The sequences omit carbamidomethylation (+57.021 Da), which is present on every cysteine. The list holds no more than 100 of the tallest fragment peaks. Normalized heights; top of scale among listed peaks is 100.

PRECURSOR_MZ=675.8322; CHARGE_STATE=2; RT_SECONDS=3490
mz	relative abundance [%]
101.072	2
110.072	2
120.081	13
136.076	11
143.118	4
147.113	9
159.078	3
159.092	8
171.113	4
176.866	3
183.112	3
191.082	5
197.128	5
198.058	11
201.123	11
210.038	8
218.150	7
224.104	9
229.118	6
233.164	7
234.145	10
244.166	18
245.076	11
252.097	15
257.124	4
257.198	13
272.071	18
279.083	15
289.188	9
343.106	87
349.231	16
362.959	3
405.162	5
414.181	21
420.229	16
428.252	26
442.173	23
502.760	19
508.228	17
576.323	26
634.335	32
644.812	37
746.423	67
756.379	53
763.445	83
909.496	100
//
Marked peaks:
- y1 +K, 147.113
- y2 +A, 218.150
- y3 +A, 289.188
- y4 +M, 420.229
- y6 +GV, 576.323
- y8 +GL, 746.423
- y9 +Y, 909.496
- b2 +(-17.03)-QC, 272.071
- b3 +A, 343.106
- b4 +V, 442.173
- y2-NH3, 201.123
- a4, 414.181
- int AV-CO, 143.118
- int AV, 171.113
- Q immonium, 101.072
- Y immonium, 136.076
Rank 1: (-17.03)-QCAVYGLGVMAAK (almost certain)
Modifications: cyclisation to pyroglutamate on the N-terminus; Precursor mass error: +2.0 ppm; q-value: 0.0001; Source protein: TOG domain-containing protein (CHLRE_14g633750v5, A0A2K3CZ10); Residues whose order the peaks leave open: Q1-C2, G6-L7, G8-V9

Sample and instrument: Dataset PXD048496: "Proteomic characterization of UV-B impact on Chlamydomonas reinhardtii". The biological material was derived from Chlamydomonas reinhardtii. The digesting enzyme was trypsin. Measured on Q Exactive HF.